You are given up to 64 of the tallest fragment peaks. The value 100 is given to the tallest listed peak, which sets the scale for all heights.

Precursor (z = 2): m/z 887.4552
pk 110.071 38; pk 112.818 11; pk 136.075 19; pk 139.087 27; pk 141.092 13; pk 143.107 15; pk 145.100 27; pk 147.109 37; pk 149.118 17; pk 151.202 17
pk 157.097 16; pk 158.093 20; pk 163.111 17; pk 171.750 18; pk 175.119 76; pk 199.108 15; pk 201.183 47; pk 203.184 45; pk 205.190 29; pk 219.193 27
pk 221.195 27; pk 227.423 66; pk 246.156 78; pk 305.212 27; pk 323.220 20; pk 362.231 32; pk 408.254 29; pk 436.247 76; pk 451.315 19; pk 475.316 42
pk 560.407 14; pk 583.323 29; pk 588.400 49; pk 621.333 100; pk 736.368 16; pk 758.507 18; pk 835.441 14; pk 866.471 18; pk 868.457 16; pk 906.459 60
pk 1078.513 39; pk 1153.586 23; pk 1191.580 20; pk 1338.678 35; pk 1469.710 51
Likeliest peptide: (itraq8)-MFLGDAVDVFEAR
Confidence in the match: 0.99
Modifications: an iTRAQ 8-plex tag on the N-terminus
Elemental formula: C73[13C]7H124N19[15N]O23S
Error: -6.5 ppm
Intensity explained: 45%
Observed mass: 1772.896 Da
Stretches of unproven order: G4-D5, V9-E11
Labelled peaks: 158.093: y1-17; 175.119: y1; 246.156: y2; 305.212: tag ion; 408.254: a1; 436.247: b1; 583.323: b2; 621.333: y5; 736.368: y6; 835.441: y7; 868.457: b5; 906.459: y8; 1078.513: y10; 1153.586: b8; 1191.580: y11; 1338.678: y12

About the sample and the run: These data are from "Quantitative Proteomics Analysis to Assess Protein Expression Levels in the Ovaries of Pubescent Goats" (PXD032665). This one is from Capra hircus. Sample conditions: strain: Anhui white goat; material: ovary; itraq mix: prepubertal and pubertal ovaries. Protein digestion was performed with trypsin. Source instrument: Q Exactive HF.